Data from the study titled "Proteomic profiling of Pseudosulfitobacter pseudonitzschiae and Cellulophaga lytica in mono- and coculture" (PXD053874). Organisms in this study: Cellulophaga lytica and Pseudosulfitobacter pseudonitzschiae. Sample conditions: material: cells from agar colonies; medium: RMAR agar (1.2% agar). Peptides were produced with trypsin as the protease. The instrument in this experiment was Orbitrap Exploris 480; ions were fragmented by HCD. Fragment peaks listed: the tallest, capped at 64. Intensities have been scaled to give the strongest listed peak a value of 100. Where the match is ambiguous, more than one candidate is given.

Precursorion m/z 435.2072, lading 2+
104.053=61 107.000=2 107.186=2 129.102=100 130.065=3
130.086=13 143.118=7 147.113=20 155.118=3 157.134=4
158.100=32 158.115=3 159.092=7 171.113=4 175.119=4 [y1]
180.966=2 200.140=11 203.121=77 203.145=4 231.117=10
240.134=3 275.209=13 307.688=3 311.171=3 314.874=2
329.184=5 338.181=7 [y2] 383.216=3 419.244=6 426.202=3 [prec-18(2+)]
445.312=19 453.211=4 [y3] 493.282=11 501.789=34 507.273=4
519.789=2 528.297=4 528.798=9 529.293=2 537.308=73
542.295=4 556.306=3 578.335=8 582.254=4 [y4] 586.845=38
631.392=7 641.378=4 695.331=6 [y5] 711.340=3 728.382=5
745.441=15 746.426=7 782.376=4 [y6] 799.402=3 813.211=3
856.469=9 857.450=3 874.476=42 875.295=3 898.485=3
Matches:
#1 SSLEDYR: 90%
Elemental formula: C36H56N10O15 | Mass error: +8.3 ppm | Matched intensity: 4% | Bonds covered: 6 of 6 | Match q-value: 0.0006 | Protein: DNA gyrase subunit A (gyrA, F0RHG5) | Location: 726-732 | Measured neutral mass: 868.400 Da | Residues whose order the peaks leave open: none
Probably co-isolated: MVAKENWGLKK/3 at m/z 435.25, with y1 147.113, b2 231.117, y2 275.209, y4 445.312, y5 631.392, y6 745.441, y7 874.476